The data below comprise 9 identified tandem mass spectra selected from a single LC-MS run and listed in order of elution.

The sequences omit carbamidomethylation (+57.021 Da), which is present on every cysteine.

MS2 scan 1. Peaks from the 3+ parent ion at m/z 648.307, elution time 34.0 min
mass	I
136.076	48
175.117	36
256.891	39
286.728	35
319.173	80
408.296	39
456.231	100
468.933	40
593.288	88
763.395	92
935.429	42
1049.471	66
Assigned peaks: 136.076 = imm. Y; 175.117 = y1; 319.173 = y3; 456.231 = y4; 593.288 = y5; 763.395 = y7; 935.429 = b8; 1049.471 = b9
Leading candidate: RATQSYNNNMGLHHSGR
Confidence: 90%
Cleavages seen: 7 of 16
Protein match: Uncharacterized protein (LtaPh_3301000, A0A640KPW1)
Species: Leishmania tarentolae
Neutral mass: 1941.899 Da
Order not shown by the fragments: R1-N8, G11-L12, S15-G16

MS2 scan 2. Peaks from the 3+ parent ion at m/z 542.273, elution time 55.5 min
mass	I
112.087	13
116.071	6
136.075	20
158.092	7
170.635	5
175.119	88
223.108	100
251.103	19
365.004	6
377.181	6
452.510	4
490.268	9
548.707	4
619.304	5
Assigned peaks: 112.087 = imm. R-NH3; 136.075 = imm. Y; 158.092 = y1-NH3; 175.119 = y1; 223.108 = a2; 251.103 = b2; 377.181 = y3; 490.268 = y4; 619.304 = y5
Leading candidate: SYLDRNRTELSDR
Confidence: 90%
Cleavages seen: 5 of 12
Neutral mass: 1623.797 Da
Order not shown by the fragments: S1-Y2, L3-T8, S11-D12

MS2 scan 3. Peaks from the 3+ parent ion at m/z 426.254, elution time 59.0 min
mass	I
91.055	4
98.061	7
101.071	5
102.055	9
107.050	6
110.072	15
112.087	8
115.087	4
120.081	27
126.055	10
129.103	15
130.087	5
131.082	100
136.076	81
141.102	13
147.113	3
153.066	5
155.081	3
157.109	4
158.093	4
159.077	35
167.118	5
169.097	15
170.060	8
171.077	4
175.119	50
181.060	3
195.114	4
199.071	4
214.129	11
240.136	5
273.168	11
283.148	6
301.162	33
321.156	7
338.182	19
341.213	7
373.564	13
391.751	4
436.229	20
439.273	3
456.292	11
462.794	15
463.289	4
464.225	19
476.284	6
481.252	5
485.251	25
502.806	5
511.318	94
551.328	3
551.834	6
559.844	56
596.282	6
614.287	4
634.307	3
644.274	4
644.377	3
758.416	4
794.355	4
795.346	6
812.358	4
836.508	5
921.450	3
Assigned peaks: 112.087 = imm. R-NH3; 131.082 = a2; 141.102 = int(AP-CO); 157.109 = y1-H2O; 158.093 = y1-NH3; 159.077 = b2; 167.118 = int(PP-CO); 169.097 = int(AP); 175.119 = y1; 195.114 = int(PP); 240.136 = int(PAA); 341.213 = y10 3+; 373.564 = y11 3+; 391.751 = y7 2+; 456.292 = y4; 462.794 = y9 2+; 502.806 = y10-NH3 2+; 511.318 = y10 2+; 551.328 = y11-NH3 2+; 559.844 = y11 2+; 836.508 = y8-NH3
Leading candidate: SAPPAAGLRPLAR
Confidence: 99%
Cleavages seen: 6 of 12
Protein match: Uncharacterized protein (LtaPh_3663500, A0A640KWH9)
Species: Leishmania tarentolae
Neutral mass: 1275.740 Da
Order not shown by the fragments: S1-A2, G7-R9, P10-A12

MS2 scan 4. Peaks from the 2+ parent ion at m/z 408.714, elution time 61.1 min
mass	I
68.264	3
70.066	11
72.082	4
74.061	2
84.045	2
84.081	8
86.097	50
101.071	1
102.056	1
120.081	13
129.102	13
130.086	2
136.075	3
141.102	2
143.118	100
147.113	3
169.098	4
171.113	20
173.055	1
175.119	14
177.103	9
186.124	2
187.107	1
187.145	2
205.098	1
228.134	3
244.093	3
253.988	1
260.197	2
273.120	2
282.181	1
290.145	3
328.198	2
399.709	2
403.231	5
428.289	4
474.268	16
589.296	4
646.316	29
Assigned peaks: 86.097 = imm. L/I; 143.118 = a2; 171.113 = b2; 173.055 = int(GD); 175.119 = y1; 228.134 = b3; 244.093 = int(GDA); 273.120 = y2-NH3; 290.145 = y2; 399.709 = p-H2O 2+; 403.231 = y3; 474.268 = y4; 589.296 = y5; 646.316 = y6
Leading candidate: GLGDALDR
Confidence: 99%
Cleavages seen: 6 of 7
Protein match: Uncharacterized protein (LtaPh_2822600, A0A640KM97)
Species: Leishmania tarentolae
Neutral mass: 815.413 Da
Order not shown by the fragments: G1-L2

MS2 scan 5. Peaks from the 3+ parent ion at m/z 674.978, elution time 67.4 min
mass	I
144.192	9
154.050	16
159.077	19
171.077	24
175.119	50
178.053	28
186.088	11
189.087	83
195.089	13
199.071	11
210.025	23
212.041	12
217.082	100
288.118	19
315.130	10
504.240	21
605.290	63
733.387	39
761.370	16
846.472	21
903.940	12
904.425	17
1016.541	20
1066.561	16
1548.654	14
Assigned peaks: 159.077 = int(TG); 175.119 = y1; 186.088 = int(AN); 189.087 = a2; 195.089 = int(GH); 199.071 = b2-H2O; 217.082 = b2; 288.118 = b3; 315.130 = int(EAN); 504.240 = y4; 605.290 = y5; 733.387 = y6; 846.472 = y7; 903.940 = y16 2+; 1066.561 = y9
Leading candidate: SEANTGHMEGYIKTEAER
Confidence: 90%
Cleavages seen: 8 of 17
Protein match: Uncharacterized protein (LtaPh_3427800, A0A640KTJ7)
Species: Leishmania tarentolae
Neutral mass: 2021.912 Da
Order not shown by the fragments: S1-E2, N4-E9, G10-Y11, E15-E17

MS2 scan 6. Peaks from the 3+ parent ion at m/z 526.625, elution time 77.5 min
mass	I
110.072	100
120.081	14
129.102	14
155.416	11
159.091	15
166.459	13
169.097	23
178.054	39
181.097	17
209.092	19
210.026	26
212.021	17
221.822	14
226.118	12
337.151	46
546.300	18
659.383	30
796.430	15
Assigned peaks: 110.072 = imm. H; 120.081 = imm. F; 169.097 = int(PA); 209.092 = b2-NH3; 226.118 = b2; 337.151 = b3-NH3; 546.300 = y5; 659.383 = y6; 796.430 = y7
Leading candidate: QPQFPAIHIDKAGR
Confidence: 90%
Cleavages seen: 4 of 13
Protein match: Mitochondrial RNA binding complex 1 subunit (LtaPh_3327400, A0A640KWS6)
Species: Leishmania tarentolae
Neutral mass: 1576.853 Da
Order not shown by the fragments: Q1-P2, Q3-I7, D10-R14

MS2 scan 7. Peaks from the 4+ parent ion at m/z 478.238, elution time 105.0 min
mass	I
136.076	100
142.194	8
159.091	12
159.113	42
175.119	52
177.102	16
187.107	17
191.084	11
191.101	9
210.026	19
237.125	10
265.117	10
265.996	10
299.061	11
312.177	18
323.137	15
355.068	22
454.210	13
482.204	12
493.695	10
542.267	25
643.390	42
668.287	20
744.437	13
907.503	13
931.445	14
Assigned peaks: 136.076 = imm. Y; 159.113 = int(SV-CO); 175.119 = y1; 187.107 = int(SV); 237.125 = int(YT-CO); 265.117 = int(YT); 454.210 = a5; 482.204 = b5; 643.390 = y5; 668.287 = b7-H2O; 744.437 = y6; 907.503 = y7
Leading candidate: YGFGGFGMSVYTPKKDR
Confidence: 90%
Cleavages seen: 5 of 16
Neutral mass: 1908.923 Da
Order not shown by the fragments: Y1-G5, F6-V10, P13-D16

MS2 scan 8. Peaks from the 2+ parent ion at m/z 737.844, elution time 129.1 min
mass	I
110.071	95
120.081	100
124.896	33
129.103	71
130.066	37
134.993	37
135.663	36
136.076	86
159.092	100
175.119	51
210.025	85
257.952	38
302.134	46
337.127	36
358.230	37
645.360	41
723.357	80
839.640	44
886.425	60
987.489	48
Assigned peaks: 120.081 = imm. F; 136.076 = imm. Y; 159.092 = imm. W; 175.119 = y1; 302.134 = b3; 723.357 = y6; 886.425 = y7; 987.489 = y8
Leading candidate: ETAWTYFVAACR
Confidence: 90%
Cleavages seen: 5 of 11
Protein match: Uncharacterized protein (LtaPh_0200400, A0A640K8F8)
Species: Leishmania tarentolae
Neutral mass: 1473.673 Da
Order not shown by the fragments: E1-A3, F7-C11

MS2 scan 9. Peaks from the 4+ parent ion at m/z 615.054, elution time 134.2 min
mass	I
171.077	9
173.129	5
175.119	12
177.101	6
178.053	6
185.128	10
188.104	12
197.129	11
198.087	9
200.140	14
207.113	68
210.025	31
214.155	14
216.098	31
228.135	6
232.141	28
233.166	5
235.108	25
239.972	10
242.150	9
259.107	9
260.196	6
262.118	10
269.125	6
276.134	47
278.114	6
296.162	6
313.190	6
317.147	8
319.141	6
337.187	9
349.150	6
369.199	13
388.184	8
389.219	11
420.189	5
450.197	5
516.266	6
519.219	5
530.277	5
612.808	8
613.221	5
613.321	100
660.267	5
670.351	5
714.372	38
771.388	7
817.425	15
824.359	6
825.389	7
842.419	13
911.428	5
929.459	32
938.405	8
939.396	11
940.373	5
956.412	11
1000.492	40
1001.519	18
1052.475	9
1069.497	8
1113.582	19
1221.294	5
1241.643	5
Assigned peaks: 175.119 = y1; 185.128 = int(LA); 188.104 = int(NT-CO); 198.087 = int(NT-H2O); 200.140 = int(NI-CO); 207.113 = a2; 214.155 = int(QL-CO); 216.098 = int(NT); 228.135 = int(NI); 232.141 = y2; 235.108 = b2; 242.150 = int(QL); 262.118 = int(FN); 276.134 = int(FQ); 278.114 = int(YN); 313.190 = int(QLA); 317.147 = int(SQT); 319.141 = int(GFN); 349.150 = b3; 369.199 = y3; 388.184 = int(ASQT); 389.219 = int(IFQ); 420.189 = int(TGFN); 450.197 = b4; 516.266 = y4; 519.219 = b5-H2O; 612.808 = y11-NH3 2+; 613.321 = y5; 714.372 = y6; 824.359 = b8-H2O; 929.459 = y8; 938.405 = b9-H2O; 956.412 = b9; 1000.492 = y9; 1052.475 = b10-NH3; 1069.497 = b10; 1113.582 = y10; 1241.643 = y11
Leading candidate: AYNTSTGFNIFQLASQTPFHGR
Confidence: 99%
Cleavages seen: 15 of 21
Protein match: Uncharacterized protein (LtaPh_2624200, A0A640KK23)
Species: Leishmania tarentolae
Neutral mass: 2456.187 Da
Order not shown by the fragments: A1-Y2, S5-N9, S15-Q16

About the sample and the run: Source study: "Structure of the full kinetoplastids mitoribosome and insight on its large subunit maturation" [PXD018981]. Organisms in this study: Leishmania tarentolae and Trypanosoma cruzi cruzi. Proteins were proteolysed with trypsin. Data were collected on Q Exactive.